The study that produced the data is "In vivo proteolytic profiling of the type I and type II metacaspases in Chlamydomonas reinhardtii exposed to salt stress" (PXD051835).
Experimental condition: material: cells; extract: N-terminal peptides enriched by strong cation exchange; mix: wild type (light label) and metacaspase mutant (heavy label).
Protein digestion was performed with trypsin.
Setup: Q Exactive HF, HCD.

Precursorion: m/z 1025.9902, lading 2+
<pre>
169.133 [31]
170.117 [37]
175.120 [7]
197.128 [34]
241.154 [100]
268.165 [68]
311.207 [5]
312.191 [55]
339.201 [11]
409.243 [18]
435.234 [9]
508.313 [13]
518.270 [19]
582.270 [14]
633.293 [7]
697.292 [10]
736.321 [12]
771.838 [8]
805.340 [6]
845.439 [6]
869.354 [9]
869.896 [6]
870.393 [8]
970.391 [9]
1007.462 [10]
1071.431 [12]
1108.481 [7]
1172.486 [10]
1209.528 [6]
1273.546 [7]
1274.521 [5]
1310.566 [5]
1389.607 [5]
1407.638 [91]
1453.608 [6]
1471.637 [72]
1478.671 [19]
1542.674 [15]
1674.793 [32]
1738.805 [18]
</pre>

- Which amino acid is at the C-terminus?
  Arginine [R].

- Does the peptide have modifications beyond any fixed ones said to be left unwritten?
  Yes, the peptide carries oxidation on M17.

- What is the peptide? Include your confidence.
  AVAAPVAPTTTTTGDDM(ox)PYR
Confidence: very strong, 99%

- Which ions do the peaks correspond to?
  y13-64 1407.64, y13 1471.64, internal APV 268.17, y16-64 1674.79, y4-64 518.27, y14-64 1478.67, y16 1738.81, y14 1542.67, y4 582.27, y13^2 736.32, y9 1071.43, internal VAAP 339.20, y5 697.29, y10 1172.49, y3 435.23, y8 970.39, y7 869.35, y16^2 13C 870.39, y14^2 771.84, y11 1273.55, y1 175.12, y5-64 633.29, y16^2 869.90, y13-18 1453.61, y11-64 1209.53

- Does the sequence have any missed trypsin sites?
  Zero missed sites.

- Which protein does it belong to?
  Flavodoxin-like domain-containing protein (CHLRE_16g691800v5, A0A2K3CSH6), residues 39 to 58.

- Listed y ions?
  y1, y3, y4, y5, y7, y8, y9, y10, y11, y13, y14 and y16.